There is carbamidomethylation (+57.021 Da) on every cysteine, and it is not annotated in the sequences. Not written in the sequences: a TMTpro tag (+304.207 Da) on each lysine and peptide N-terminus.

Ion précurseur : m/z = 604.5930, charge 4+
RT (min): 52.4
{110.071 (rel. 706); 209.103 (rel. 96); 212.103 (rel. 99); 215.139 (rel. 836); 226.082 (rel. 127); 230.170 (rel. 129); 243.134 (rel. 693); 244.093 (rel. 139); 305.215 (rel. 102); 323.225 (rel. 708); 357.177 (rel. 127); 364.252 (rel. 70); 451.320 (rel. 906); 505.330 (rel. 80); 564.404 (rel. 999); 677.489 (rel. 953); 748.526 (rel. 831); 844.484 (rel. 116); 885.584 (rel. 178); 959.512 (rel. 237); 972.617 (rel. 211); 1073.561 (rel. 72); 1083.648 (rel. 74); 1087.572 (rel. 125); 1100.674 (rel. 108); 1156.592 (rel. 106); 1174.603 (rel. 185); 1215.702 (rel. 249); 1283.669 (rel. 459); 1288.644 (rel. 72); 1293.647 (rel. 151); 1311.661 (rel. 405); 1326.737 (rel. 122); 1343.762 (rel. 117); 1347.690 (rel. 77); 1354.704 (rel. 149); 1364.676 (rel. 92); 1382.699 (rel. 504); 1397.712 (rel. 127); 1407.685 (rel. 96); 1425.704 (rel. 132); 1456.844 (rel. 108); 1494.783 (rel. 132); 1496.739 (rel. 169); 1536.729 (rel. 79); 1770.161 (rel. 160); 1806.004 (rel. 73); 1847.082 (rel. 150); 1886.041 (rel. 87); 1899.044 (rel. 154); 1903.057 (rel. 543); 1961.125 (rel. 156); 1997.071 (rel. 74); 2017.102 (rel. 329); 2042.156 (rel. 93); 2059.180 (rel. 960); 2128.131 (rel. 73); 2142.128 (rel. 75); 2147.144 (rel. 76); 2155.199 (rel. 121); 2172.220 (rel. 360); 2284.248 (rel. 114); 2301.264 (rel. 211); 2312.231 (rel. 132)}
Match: IENPNSLQDQSHALLK
Certainty: 0.99
Theoretical neutral mass: 2414.3415 Da | Share of listed intensity explained: 37% | Bond coverage: 10 of 15 | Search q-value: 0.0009
Annotation: 564.40 y2, 677.49 y3, 451.32 y1, 748.53 y4, 110.07 imm H, 1215.70 y8, 959.51 b6, 972.62 y6, 885.58 y5, 357.18 internal LQD, 1326.74 y9-NH3, 1343.76 y9, 1100.67 y7, 1456.84 y10, 305.22 whole tag, 1083.65 y7-NH3

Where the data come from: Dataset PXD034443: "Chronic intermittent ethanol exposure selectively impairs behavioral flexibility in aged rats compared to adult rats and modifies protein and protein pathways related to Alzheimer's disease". Derived from Rattus norvegicus. Recorded for this sample: material: hippocampus; time: young adult (8 weeks old at start); tmt mix: ethanol gavage and water gavage rats; fraction: 1. Enzyme used for proteolysis: trypsin. These spectra were measured on Q Exactive HF.